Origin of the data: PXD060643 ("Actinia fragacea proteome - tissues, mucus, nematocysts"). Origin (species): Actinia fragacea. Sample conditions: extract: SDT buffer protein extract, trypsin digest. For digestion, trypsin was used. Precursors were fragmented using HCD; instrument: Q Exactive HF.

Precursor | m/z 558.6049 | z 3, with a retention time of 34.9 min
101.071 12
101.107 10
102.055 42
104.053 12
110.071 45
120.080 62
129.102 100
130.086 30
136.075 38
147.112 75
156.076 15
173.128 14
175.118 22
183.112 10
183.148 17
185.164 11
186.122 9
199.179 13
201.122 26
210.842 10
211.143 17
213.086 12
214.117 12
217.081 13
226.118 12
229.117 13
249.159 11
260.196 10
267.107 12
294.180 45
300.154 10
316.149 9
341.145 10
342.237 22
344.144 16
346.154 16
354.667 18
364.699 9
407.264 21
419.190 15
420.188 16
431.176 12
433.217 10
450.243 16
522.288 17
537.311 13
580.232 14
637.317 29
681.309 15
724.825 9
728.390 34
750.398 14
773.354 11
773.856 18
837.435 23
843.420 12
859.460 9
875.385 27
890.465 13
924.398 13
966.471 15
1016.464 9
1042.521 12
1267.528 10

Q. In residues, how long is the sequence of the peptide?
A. 14 residues long.

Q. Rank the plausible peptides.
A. KPSHEEESLDDIFK
Confidence: near certain, 99%

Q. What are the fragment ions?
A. a1 (101.11); Imm-E (102.06); Imm-H (110.07); Imm-F (120.08); y1-18 (129.10); y1-17 (130.09); y1 (147.11); internal-SL-28 (173.13); internal-SL-18 (183.11); internal-SL (201.12); internal-ES (217.08); internal-LD (229.12); internal-HE (267.11); y2 (294.18); internal-SLD (316.15); internal-LDD (344.14); b6-17^2 (346.15); b6^2 (354.67); y3 (407.26); b7^2 (419.19); internal-SLDD (431.18); b4-17 (433.22); b4 (450.24); y4 (522.29); internal-PSHEE (580.23); y5 (637.32); y11^2 (681.31); y12^2 (724.83); y6 (750.40); y13^2 (773.35); y13^2+i (773.86); y7 (837.44); b8 (924.40); y8 (966.47); b11 (1267.53)

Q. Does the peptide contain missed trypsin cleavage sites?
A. No missed sites.